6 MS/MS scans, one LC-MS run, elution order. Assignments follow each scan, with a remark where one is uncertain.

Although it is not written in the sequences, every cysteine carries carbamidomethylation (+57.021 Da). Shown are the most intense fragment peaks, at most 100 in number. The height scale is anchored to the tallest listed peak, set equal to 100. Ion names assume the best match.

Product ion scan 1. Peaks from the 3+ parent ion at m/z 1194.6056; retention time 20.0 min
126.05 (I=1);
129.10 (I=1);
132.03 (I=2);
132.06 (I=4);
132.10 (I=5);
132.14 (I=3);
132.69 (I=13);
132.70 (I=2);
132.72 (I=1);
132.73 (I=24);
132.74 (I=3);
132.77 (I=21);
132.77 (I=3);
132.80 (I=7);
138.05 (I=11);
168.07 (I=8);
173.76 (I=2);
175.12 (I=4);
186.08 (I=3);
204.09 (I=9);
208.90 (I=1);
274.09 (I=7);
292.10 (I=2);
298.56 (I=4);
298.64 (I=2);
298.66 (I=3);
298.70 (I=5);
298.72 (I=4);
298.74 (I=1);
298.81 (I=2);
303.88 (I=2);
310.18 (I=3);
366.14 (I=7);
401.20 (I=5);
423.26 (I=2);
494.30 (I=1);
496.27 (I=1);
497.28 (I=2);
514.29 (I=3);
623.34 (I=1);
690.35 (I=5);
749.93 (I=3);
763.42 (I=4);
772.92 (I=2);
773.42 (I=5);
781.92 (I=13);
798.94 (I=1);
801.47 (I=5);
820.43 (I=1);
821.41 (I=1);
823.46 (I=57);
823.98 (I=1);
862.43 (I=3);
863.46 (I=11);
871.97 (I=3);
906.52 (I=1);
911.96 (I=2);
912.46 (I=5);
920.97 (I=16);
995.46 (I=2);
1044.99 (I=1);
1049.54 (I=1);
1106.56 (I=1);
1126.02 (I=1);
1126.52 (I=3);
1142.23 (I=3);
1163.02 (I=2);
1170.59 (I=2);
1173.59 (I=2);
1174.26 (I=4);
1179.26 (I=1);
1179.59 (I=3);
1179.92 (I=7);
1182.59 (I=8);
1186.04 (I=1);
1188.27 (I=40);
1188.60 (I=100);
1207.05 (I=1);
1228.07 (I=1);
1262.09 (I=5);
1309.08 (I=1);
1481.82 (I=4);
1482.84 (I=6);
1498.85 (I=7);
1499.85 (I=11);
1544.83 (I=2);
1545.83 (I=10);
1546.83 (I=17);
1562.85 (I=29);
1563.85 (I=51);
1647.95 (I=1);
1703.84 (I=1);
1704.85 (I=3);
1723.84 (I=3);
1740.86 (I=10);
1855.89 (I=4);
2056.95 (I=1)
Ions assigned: 175.12 [y1]; 1740.86 [y16]; 1855.89 [y17]; 763.42 [b15++]; 798.94 [b16++]; 863.46 [b17++]; 920.97 [b18++]; 1049.54 [b20++]; 1106.56 [b21++]; 1170.59 [b22++]; 1703.84 [b33++]; 1723.84 [y16-NH3]; 911.96 [b18-H2O++]; 912.46 [b18-NH3++]; 1188.27 [precursor-H2O+++]; 1188.60 [precursor-NH3+++]
Proposed peptide: SRGPPRPRPAPAVGEAEDKENQQATSGPNQPSVR at M+1
Reliability: weak
Other contenders: none
Neutral mass: 3580.795 Da (M+1 peak)

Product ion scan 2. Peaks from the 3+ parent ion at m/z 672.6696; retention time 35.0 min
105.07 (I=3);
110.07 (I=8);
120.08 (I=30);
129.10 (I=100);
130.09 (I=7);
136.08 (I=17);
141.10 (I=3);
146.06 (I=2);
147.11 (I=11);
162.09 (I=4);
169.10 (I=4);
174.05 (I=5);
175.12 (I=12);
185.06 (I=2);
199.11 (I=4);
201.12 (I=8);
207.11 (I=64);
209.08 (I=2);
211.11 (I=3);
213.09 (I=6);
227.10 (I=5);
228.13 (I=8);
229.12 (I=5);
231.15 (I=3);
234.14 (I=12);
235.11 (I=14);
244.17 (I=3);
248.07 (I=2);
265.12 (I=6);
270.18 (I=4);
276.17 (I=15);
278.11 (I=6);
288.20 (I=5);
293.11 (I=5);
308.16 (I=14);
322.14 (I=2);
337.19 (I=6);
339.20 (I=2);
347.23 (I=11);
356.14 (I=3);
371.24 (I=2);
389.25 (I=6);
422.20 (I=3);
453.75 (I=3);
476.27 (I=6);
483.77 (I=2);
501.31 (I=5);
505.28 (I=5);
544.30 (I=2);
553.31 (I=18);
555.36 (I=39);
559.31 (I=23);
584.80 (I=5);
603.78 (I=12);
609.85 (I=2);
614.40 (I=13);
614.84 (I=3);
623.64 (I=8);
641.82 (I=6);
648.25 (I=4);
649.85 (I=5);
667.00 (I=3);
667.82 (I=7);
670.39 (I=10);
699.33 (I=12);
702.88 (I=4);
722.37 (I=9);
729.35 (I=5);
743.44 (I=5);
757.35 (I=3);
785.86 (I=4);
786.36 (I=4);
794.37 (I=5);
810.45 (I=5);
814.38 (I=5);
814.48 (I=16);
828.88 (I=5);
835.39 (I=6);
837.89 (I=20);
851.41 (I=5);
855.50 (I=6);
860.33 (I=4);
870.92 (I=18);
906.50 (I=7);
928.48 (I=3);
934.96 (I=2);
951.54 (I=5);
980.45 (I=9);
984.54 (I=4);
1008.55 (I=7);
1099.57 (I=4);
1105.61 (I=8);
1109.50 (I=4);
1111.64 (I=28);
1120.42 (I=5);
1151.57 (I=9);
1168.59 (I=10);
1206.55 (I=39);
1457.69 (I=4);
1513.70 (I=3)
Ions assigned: no ion series assigned
Proposed peptide: unknown
Neutral mass: 2014.987 Da

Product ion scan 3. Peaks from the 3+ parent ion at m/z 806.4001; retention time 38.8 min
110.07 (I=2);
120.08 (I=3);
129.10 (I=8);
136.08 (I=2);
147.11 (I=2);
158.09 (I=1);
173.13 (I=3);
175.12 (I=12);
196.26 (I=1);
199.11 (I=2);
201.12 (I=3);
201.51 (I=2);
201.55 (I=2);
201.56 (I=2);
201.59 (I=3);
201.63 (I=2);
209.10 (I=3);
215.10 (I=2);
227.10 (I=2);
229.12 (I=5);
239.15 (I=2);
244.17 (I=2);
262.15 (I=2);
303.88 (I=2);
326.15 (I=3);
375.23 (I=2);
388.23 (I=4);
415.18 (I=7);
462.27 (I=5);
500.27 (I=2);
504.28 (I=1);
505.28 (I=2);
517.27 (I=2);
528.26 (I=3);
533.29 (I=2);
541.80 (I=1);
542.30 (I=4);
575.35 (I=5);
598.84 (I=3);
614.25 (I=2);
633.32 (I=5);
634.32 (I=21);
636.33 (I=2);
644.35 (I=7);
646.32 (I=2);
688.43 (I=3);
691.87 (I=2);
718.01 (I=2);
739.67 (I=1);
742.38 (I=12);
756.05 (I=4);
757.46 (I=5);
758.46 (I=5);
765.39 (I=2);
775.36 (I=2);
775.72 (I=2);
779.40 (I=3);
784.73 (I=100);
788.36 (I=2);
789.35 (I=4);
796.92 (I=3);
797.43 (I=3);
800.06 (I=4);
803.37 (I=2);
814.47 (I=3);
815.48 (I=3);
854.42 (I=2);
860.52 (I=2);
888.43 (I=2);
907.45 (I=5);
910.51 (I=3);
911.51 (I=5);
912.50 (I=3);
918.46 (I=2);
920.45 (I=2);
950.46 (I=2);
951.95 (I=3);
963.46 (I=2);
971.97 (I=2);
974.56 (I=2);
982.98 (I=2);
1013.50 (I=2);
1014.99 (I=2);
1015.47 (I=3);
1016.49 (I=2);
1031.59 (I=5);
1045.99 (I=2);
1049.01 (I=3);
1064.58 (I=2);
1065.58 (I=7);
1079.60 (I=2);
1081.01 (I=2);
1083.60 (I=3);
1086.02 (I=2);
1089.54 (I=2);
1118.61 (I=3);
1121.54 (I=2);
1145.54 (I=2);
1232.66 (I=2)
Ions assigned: 175.12 [y1]; 388.23 [y4]; 517.27 [y5]; 646.32 [y6]; 775.36 [y7]; 888.43 [y8]; 1016.49 [y9]; 1145.54 [y10]; 907.45 [y17++]; 971.97 [y18++]; 1081.01 [y20++]; 803.37 [b7]; 636.33 [b12++]; 950.46 [b17++]; 1014.99 [b18++]; 1086.02 [b20++]; 1121.54 [b21++]; 158.09 [y1-NH3]; 963.46 [y18-NH3++]; 1049.01 [y20-CH4SO++]; 239.15 [b2-NH3]; 120.08 [b2-NH3++]; 784.73 [precursor-CH4SO+++]; 800.06 [precursor-H2O+++]
Proposed peptide: VRAM(ox)EAEAAGLREQLEEEAAAR at M+1
Reliability: very strong
Other contenders: none
Mods: oxidation on M4
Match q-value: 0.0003
Taxon: Homo sapiens
Neutral mass: 2416.178 Da (M+1 peak)
Stretches of unproven order: V1-R2, A3-M4, A6-E7, A8-R12

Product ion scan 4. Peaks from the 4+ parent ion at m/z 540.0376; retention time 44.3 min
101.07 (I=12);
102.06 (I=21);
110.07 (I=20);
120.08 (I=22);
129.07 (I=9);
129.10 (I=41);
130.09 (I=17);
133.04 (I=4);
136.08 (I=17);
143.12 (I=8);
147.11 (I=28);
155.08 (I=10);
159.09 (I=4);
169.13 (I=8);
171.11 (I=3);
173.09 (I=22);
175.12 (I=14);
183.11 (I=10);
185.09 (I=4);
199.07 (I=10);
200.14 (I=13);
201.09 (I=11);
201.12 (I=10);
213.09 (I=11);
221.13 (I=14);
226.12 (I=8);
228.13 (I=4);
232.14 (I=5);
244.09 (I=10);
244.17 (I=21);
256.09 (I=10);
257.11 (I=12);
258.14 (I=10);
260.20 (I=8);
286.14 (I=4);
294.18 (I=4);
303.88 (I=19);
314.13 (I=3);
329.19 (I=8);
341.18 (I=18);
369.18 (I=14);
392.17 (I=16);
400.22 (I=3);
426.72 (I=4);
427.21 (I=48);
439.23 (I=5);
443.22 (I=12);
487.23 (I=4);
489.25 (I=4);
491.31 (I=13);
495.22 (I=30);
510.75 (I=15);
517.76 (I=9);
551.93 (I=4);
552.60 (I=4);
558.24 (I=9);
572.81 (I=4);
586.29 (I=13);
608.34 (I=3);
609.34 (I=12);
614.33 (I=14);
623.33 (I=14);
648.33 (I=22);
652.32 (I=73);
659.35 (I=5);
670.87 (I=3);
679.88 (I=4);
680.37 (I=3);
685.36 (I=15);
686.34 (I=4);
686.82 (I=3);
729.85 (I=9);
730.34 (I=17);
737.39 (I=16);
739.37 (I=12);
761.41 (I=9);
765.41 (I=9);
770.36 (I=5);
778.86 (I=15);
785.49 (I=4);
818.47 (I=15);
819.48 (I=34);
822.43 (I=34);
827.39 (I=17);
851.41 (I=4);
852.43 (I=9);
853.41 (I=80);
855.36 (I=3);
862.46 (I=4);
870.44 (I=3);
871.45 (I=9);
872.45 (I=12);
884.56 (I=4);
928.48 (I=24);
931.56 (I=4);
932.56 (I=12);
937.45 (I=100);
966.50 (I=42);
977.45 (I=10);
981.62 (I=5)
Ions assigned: 147.11 [y1]; 260.20 [y2]; 614.33 [y11++]; 686.34 [y13++]; 487.23 [b4]; 586.29 [b5]; 685.36 [b6]; 928.48 [b9]; 129.10 [y1-H2O]; 130.09 [y1-NH3]; 199.07 [b2-H2O]; 609.34 [b12-H2O++]; 101.07 [immonium Q]; 102.06 [immonium E]; 159.09 [immonium W]
Proposed peptide: SENRVVVSGLPPSGSWQDLK at M+2
Reliability: moderate
Other contenders: none
Neutral mass: 2156.121 Da (M+2 peak)

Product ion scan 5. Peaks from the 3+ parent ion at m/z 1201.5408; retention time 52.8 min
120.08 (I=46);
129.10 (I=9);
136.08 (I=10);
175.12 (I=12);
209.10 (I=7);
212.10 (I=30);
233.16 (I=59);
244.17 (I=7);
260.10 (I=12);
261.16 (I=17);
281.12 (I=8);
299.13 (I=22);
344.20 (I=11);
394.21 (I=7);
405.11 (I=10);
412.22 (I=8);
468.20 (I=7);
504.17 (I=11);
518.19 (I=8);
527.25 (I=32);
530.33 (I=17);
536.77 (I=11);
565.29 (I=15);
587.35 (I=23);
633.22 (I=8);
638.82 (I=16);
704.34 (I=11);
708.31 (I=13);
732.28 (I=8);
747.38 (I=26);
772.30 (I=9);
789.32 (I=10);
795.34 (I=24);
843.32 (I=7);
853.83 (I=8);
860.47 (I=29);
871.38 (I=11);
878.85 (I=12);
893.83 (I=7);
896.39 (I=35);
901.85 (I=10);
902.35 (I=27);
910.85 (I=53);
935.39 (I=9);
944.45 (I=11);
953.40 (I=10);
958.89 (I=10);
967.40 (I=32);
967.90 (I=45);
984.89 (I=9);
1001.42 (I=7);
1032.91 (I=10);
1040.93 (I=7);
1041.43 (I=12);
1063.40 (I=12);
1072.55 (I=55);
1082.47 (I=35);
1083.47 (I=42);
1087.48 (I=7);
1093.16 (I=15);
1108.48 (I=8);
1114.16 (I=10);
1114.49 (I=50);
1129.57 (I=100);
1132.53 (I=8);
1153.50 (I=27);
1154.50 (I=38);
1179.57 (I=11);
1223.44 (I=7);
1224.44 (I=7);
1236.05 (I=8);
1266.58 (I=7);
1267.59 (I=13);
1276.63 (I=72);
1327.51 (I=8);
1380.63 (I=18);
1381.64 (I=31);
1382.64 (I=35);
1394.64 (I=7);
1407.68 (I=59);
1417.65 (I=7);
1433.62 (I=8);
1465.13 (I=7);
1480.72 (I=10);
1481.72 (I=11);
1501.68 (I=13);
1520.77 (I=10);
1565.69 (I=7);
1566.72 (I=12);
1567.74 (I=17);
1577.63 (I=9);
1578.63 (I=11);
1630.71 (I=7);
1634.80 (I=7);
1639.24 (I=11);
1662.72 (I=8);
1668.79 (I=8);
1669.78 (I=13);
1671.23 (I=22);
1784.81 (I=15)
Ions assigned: 530.33 [y5]; 587.35 [y6]; 747.38 [y7]; 860.47 [y8]; 1072.55 [y10]; 536.77 [y10++]; 1129.57 [y11]; 565.29 [y11++]; 1276.63 [y12]; 638.82 [y12++]; 1407.68 [y13]; 704.34 [y13++]; 1520.77 [y14]; 1634.80 [y15]; 1465.13 [y26++]; 1671.23 [y30++]; 1114.49 [y30+++]; 261.16 [b2]; 1041.43 [b18++]; 129.10 [y1-H2O]; 1662.72 [y30-NH3++]; 1032.91 [b18-NH3++]; 233.16 [a2]; 212.10 [internal GPG]; 120.08 [immonium F]; 136.08 [immonium Y]
Proposed peptide: LFPN(deam)SLDQTDM(ox)HGDSEYNIMFGPDICGPGTKK at M+1
Reliability: weak
Other contenders: LFPNSLDQTDM(ox)HGDSEYNIMFGPDICGPGTKK at M+2 (very weak)
Taxon: Homo sapiens
Neutral mass: 3601.601 Da (M+1 peak)

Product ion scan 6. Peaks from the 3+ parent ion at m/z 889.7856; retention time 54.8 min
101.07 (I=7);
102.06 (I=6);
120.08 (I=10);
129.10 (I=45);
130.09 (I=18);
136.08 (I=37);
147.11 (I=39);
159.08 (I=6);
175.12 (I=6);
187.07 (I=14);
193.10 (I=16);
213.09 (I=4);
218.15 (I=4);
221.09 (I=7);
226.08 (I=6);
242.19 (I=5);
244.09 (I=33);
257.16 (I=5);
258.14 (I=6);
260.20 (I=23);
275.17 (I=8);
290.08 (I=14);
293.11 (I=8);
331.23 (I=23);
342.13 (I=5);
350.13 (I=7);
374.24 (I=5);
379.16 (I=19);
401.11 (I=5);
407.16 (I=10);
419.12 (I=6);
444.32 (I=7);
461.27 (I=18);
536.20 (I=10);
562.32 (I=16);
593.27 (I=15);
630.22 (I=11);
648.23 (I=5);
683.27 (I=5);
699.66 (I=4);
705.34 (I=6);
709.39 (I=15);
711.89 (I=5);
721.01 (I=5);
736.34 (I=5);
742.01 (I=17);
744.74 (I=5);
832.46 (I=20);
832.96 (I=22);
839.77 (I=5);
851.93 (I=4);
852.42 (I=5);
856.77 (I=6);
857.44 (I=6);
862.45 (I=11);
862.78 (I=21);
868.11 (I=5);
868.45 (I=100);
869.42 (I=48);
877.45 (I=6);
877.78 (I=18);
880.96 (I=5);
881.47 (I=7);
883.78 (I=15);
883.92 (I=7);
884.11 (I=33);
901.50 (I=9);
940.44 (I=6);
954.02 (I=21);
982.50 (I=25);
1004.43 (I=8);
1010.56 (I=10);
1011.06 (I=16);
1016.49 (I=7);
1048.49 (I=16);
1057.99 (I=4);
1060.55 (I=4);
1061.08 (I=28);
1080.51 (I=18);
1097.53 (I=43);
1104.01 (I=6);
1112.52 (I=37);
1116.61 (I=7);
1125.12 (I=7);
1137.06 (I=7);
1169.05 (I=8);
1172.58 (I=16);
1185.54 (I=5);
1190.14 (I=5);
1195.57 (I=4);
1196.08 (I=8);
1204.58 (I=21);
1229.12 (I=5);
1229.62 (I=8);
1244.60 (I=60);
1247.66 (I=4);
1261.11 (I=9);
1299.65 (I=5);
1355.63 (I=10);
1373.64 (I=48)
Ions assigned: 147.11 [y1]; 260.20 [y2]; 331.23 [y3]; 444.32 [y4]; 901.50 [y8]; 711.89 [y12++]; 832.46 [y14++]; 954.02 [y16++]; 1010.56 [y17++]; 1061.08 [y18++]; 1125.12 [y19++]; 290.08 [b2]; 419.12 [b3]; 648.23 [b5]; 1004.43 [b8]; 883.92 [b14++]; 1048.49 [b17++]; 1112.52 [b18++]; 1169.05 [b19++]; 1204.58 [b20++]; 1261.11 [b21++]; 129.10 [y1-H2O]; 130.09 [y1-NH3]; 242.19 [y2-H2O]; 880.96 [y15-H2O++]; 881.47 [y15-NH3++]; 1116.61 [y19-NH3++]; 226.08 [b2-CH4SO]; 401.11 [b3-H2O]; 630.22 [b5-H2O]; 940.44 [b8-CH4SO]; 1104.01 [b18-NH3++]; 1195.57 [b20-H2O++]; 868.45 [precursor-CH4SO+++]; 883.78 [precursor-H2O+++]; 884.11 [precursor-NH3+++]; 101.07 [immonium Q]; 102.06 [immonium E]; 832.96 [y14++ 13C]; 1011.06 [y17++ 13C]; 1196.08 [b20-H2O++ 13C]
Proposed peptide: (fo)-NM(ox)EQTIKDLQHRLDEAEQIALK
Reliability: strong
Other contenders: none
Mods: formylation on the N-terminus and oxidation on M2
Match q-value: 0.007
Neutral mass: 2666.335 Da
Stretches of unproven order: N1-M2, K7-D8, L9-Q10, H11-D14, E15-E17

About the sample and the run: Organism of origin: Homo sapiens. Sample details: material: right atrium biopsy; clinical group: mitral valve regurgitation; fraction: 1. Proteins were digested with trypsin. Run on Q Exactive, fragmented with HCD.